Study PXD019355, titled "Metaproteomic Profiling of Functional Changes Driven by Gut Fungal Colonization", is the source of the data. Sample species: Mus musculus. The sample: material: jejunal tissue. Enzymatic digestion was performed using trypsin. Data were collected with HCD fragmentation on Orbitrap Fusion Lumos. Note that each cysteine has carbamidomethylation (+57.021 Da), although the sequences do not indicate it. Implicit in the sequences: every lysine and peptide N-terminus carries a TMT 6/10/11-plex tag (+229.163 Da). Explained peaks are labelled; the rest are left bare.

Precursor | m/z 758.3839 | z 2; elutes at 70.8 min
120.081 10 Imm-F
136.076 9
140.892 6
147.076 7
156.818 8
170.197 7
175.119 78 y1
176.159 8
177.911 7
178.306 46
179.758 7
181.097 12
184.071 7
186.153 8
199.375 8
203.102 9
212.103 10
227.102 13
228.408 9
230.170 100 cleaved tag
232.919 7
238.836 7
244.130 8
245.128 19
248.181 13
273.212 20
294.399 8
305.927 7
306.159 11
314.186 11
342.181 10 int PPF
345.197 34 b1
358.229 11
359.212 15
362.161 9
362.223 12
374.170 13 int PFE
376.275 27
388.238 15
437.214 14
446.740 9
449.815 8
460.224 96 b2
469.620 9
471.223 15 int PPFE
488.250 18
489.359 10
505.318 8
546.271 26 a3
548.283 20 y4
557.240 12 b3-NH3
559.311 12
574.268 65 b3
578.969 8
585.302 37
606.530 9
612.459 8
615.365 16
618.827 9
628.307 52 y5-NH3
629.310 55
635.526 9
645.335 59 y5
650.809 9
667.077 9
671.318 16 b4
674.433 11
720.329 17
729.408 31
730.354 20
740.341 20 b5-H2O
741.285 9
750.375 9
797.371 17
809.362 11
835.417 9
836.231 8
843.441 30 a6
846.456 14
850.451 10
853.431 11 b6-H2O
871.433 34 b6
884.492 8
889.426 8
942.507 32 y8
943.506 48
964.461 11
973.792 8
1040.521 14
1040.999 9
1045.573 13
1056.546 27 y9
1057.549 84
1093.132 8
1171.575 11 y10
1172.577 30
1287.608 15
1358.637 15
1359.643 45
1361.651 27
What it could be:
1) DDNPSLPPFER - 0.99
Mods: only the fixed ones; Formula: C64[13C]4H103N16[15N]O22; Share of listed intensity explained: 40%; Backbone bonds with an ion: 7 of 10; Residues whose order the peaks leave open: S5-L6, P8-E10